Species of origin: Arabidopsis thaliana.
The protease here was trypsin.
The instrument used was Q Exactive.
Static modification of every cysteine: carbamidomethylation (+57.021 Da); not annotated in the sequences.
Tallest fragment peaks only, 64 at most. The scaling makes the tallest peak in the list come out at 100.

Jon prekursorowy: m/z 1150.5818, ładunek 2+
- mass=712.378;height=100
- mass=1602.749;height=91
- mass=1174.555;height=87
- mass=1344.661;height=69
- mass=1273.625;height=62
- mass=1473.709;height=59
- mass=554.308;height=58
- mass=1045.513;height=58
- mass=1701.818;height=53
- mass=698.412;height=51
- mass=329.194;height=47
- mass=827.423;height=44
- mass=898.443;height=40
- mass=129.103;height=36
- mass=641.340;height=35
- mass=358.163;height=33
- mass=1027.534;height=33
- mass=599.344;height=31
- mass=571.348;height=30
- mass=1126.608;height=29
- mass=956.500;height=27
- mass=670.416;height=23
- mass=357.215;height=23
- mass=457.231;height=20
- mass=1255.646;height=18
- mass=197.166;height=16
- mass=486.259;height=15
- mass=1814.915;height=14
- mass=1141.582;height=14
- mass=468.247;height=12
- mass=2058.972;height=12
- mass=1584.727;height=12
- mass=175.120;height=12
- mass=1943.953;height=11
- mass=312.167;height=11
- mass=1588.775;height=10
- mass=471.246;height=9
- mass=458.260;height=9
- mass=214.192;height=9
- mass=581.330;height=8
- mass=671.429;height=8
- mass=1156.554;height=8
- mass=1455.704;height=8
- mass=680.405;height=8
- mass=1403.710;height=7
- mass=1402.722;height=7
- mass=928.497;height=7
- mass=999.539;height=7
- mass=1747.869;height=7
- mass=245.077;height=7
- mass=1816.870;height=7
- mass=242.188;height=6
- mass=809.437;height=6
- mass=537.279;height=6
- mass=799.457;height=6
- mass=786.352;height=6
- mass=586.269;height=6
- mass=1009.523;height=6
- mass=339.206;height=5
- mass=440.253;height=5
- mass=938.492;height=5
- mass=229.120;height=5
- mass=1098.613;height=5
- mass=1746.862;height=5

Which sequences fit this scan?
KIDELVEEAVEFADASPQPGR - 0.99

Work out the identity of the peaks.
175.12 -> y1, 214.19 -> a2, 229.12 -> internal-ID, 242.19 -> b2, 245.08 -> internal-DE, 312.17 -> y3-NH3, 329.19 -> y3, 339.21 -> b3-H2O, 357.22 -> b3, 358.16 -> internal-IDE, 457.23 -> internal-DELV, 458.26 -> a4, 468.25 -> b4-H2O, 471.25 -> internal-IDEL, 486.26 -> b4, 537.28 -> y5-NH3, 554.31 -> y5, 571.35 -> a5, 581.33 -> b5-H2O, 599.34 -> b5, 641.34 -> y6, 670.42 -> a6, 680.41 -> b6-H2O, 698.41 -> b6, 712.38 -> y7, 898.44 -> y9, 938.49 -> b8-H2O, 956.50 -> b8, 999.54 -> a9, 1009.52 -> b9-H2O, 1027.53 -> b9, 1045.51 -> y10, 1098.61 -> a10, 1126.61 -> b10, 1141.58 -> parent-H2O(2+), 1156.55 -> y11-H2O, 1174.56 -> y11, 1255.65 -> b11, 1273.63 -> y12, 1344.66 -> y13, 1402.72 -> b12, 1455.70 -> y14-H2O, 1473.71 -> y14, 1584.73 -> y15-H2O, 1588.78 -> b14, 1602.75 -> y15, 1701.82 -> y16, 1746.86 -> b16, 1747.87 -> b16 isotope, 1814.92 -> y17, 1943.95 -> y18, 2058.97 -> y19

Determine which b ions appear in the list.
b2, b3, b4, b5, b6, b8, b9, b10, b11, b12, b14 and b16.

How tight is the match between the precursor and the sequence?
Calculation gives m/z 1150.5739, hence an error of +6.9 ppm.

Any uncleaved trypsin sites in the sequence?
Count: 1. Location: after K1.

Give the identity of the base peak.
The peak at m/z 712.378 is assigned to y7, which represents the last 7 residues (ASPQPGR), charge 1+.